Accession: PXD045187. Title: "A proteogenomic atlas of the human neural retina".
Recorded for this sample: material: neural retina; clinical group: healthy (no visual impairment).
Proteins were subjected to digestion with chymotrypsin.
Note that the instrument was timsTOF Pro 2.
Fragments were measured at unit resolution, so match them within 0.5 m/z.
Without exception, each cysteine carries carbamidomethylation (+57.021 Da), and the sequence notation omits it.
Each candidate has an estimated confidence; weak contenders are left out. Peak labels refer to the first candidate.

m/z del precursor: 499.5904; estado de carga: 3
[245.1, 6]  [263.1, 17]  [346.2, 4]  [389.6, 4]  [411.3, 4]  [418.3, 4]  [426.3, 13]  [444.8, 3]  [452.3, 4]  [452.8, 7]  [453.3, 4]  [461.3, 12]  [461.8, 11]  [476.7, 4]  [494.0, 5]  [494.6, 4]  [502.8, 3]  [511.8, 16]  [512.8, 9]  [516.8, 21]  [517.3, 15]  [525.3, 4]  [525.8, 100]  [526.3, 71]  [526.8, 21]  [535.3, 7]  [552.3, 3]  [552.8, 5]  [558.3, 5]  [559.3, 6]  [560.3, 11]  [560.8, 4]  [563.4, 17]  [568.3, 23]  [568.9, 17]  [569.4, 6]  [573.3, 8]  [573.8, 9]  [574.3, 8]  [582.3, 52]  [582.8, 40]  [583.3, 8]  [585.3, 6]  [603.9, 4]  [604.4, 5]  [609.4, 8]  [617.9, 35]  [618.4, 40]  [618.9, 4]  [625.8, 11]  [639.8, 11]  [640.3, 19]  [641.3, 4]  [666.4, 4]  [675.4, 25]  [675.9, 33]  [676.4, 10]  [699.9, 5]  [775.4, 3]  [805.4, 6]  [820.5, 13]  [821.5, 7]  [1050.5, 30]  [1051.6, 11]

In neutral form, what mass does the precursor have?
Mass (neutral) 1495.749 Da, computed as (m/z − 1.00728) × 3.

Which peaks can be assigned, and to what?
263.1 y2 +DE, 426.3 b4, 563.4 b5 +H, 346.2 b6²⁺ +Q, 820.5 b7 +E, 461.3 b8²⁺ +T, 1050.5 b9 +E, 525.8 b9²⁺, 582.3 b10²⁺ +I, 617.9 b11²⁺ +A, 675.4 b12²⁺ +D, 245.1 y2-H2O, 558.3 y5-H2O, 452.3 b8-H2O²⁺, 516.8 b9-H2O²⁺, 821.5 b7 isotope, 1051.6 b9 isotope

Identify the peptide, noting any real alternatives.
{"KVVVHQETEIADE": "very strong"}

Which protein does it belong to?
Protein 4.1 (EPB41, P11171), residues 852 to 864.

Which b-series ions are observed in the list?
b4, b5, b6, b7, b8, b9, b10, b11 and b12.